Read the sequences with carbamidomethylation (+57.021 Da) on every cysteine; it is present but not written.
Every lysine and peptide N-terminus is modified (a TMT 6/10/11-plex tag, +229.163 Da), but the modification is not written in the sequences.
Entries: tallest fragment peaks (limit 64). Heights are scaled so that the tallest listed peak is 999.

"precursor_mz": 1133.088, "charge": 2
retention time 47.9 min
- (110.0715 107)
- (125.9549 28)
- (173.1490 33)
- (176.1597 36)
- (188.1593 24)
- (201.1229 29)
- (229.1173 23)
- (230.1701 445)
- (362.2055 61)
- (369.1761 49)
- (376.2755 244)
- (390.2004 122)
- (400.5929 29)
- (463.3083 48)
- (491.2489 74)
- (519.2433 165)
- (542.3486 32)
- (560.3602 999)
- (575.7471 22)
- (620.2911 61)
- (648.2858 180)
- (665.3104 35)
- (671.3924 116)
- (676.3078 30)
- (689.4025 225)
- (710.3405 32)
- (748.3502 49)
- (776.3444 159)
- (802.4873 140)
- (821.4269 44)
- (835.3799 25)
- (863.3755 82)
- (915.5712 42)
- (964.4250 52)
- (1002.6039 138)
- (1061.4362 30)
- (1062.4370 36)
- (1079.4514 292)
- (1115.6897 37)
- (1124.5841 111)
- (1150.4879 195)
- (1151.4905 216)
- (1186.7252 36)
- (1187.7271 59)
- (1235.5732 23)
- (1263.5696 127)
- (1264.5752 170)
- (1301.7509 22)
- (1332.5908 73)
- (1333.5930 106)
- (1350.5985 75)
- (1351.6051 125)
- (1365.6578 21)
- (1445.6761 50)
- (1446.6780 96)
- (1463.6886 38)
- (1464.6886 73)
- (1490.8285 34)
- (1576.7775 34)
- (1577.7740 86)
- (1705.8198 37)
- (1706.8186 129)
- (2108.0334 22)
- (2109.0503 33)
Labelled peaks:
376.2755 → y1
463.3083 → y2
560.3602 → y3
689.4025 → y4
802.4873 → y5
915.5712 → y6
1002.6039 → y7
1115.6897 → y8
1186.7252 → y9
1301.7509 → y10
390.2004 → b1
519.2433 → b2
648.2858 → b3
776.3444 → b4
863.3755 → b5
964.4250 → b6
1079.4514 → b7
1150.4879 → b8
1263.5696 → b9
1350.5985 → b10
1463.6886 → b11
1576.7775 → b12
1705.8198 → b13
542.3486 → y3-H2O
671.3924 → y4-H2O
1061.4362 → b7-H2O
1332.5908 → b10-H2O
1445.6761 → b11-H2O
362.2055 → a1
491.2489 → a2
620.2911 → a3
748.3502 → a4
835.3799 → a5
1235.5732 → a9
1124.5841 → precursor-NH3(2+)
201.1229 → int. IS
230.1701 → intact tag
1062.4370 → b7-H2O isotope
1151.4905 → b8 isotope
1264.5752 → b9 isotope
1333.5930 → b10-H2O isotope
Assignment: CEEQSTDAISIIEPSK (confidence 0.99)
Modified residues: only the fixed ones; Elemental formula: C90[13C]8H163N21[15N]2O35S; Explained intensity: 82%; Bonds covered: 15 of 15; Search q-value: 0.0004; Protein's organism: Rattus norvegicus; Measured neutral mass: 2264.161 Da; Order not fixed by the main ion series: none

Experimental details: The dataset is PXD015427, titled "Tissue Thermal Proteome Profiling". The sample derives from Rattus norvegicus. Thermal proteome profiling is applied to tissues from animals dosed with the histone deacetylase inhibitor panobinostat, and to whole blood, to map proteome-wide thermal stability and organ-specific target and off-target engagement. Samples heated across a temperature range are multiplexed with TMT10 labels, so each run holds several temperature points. Heated tissue or blood lysates processed with modified SP3, trypsin digestion, TMT10 labelling; shotgun LC-MS/MS on Q Exactive and Orbitrap Fusion Lumos. The protease used was trypsin. Fragmentation | HCD.